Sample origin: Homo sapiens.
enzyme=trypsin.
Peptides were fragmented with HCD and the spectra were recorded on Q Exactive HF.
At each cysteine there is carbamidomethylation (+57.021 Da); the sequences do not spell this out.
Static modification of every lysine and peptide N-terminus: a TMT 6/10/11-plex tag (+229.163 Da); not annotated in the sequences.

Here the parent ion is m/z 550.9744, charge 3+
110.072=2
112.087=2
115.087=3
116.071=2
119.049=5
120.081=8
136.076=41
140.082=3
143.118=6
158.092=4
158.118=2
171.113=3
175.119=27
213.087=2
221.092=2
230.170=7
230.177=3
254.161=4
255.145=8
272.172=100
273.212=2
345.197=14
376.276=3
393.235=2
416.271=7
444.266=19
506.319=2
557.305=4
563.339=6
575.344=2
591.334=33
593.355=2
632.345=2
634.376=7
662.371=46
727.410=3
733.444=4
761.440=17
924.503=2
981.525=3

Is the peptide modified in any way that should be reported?
None.

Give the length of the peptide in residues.
Its length is 13 residues.

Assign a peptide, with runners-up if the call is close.
DVFAVYGIAVDPR
Match probability: 99%

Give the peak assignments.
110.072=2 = unknown
112.087=2 = imm(R-NH3)
115.087=3 = unknown
116.071=2 = unknown
119.049=5 = unknown
120.081=8 = imm(F)
136.076=41 = imm(Y)
140.082=3 = unknown
143.118=6 = AV-CO internal
158.092=4 = y1-NH3
158.118=2 = unknown
171.113=3 = AV internal
175.119=27 = y1
213.087=2 = DP internal
221.092=2 = YG internal
230.170=7 = whole tag
230.177=3 = unknown
254.161=4 = y2-H2O
255.145=8 = y2-NH3
272.172=100 = y2
273.212=2 = unknown
345.197=14 = b1
376.276=3 = unknown
393.235=2 = unknown
416.271=7 = a2
444.266=19 = b2
506.319=2 = unknown
557.305=4 = y5
563.339=6 = a3
575.344=2 = unknown
591.334=33 = b3
593.355=2 = unknown
632.345=2 = unknown
634.376=7 = a4
662.371=46 = b4
727.410=3 = y7
733.444=4 = a5
761.440=17 = b5
924.503=2 = b6
981.525=3 = b7

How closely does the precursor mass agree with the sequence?
Calculated m/z 550.9733 implies an error of +2.0 ppm.

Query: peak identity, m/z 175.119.
m/z 175.119 is identified as y1, representing the last residue (R), charge 1+.

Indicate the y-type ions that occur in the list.
y1, y2, y5 and y7.

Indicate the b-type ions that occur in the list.
b1, b2, b3, b4, b5, b6 and b7.